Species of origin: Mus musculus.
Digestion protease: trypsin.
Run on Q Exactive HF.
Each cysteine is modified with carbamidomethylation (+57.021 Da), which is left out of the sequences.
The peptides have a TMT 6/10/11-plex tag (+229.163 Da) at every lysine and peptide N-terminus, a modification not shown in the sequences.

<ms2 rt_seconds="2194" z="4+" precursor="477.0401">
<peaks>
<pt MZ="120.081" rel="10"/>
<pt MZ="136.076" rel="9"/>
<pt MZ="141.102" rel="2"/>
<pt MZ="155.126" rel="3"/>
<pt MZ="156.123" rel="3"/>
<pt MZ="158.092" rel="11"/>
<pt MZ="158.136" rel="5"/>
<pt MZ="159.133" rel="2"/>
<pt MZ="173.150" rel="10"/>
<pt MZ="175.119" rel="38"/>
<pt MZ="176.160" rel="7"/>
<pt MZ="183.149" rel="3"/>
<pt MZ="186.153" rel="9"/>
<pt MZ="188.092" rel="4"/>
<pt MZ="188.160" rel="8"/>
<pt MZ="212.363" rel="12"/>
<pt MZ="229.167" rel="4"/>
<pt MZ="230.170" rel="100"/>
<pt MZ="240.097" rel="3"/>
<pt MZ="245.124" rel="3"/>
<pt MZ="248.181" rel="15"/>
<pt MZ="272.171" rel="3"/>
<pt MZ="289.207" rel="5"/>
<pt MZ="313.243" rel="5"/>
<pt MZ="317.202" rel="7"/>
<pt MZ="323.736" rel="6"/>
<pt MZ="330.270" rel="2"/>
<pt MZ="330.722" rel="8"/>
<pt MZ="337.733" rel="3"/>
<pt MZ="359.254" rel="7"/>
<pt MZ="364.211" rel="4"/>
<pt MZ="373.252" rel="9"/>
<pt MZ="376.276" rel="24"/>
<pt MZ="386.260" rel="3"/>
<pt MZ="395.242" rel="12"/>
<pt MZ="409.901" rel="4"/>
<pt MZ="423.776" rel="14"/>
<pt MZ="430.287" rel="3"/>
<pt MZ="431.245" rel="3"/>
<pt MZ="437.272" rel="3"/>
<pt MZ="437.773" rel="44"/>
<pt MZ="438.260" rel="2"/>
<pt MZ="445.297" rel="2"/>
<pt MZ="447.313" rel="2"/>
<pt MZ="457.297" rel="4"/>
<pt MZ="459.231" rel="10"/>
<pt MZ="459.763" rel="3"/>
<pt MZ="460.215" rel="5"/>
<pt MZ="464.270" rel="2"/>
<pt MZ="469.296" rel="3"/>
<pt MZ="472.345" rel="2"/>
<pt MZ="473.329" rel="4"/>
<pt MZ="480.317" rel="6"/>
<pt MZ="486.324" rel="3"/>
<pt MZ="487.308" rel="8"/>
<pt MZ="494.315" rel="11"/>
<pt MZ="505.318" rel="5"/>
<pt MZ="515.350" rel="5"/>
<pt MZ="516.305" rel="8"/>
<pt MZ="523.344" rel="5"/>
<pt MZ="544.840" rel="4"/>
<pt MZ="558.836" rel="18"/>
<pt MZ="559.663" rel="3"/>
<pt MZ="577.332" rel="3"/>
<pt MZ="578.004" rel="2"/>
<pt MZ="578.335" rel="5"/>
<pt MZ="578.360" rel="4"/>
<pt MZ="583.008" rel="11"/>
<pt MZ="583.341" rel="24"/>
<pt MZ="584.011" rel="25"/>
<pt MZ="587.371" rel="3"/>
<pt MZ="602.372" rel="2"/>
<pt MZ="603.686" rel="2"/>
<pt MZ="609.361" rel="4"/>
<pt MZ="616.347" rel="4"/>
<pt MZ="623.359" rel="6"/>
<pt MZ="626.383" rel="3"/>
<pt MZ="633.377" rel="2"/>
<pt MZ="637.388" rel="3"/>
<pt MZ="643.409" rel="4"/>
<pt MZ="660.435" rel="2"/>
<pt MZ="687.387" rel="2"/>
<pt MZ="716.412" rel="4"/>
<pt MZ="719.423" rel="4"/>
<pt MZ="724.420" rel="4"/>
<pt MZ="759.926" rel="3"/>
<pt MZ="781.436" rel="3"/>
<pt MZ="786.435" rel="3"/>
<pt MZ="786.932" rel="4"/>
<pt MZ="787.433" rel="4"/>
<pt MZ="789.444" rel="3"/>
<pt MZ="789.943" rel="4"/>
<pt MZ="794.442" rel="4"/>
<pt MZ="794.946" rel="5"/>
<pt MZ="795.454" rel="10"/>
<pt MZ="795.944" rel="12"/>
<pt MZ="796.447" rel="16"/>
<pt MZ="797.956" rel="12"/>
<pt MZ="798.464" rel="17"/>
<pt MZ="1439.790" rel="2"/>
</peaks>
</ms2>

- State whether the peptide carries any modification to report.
  The answer is no.

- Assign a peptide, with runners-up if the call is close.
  {"SKAELEEQKR": "very high, 99%"}

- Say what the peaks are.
  158.092 y1-17, 175.119 y1, 230.170 intact tag, 289.207 a1, 317.202 b1, 330.722 y3^2, 337.733 b2^2, 373.252 b3^2, 395.242 y4^2, 437.773 b4^2, 459.763 y5^2, 494.315 b5^2, 515.350 y2-17, 516.305 y6^2, 558.836 b6^2, 616.347 y8^2, 623.359 b7^2, 643.409 y3-17, 660.435 y3, 687.387 b8^2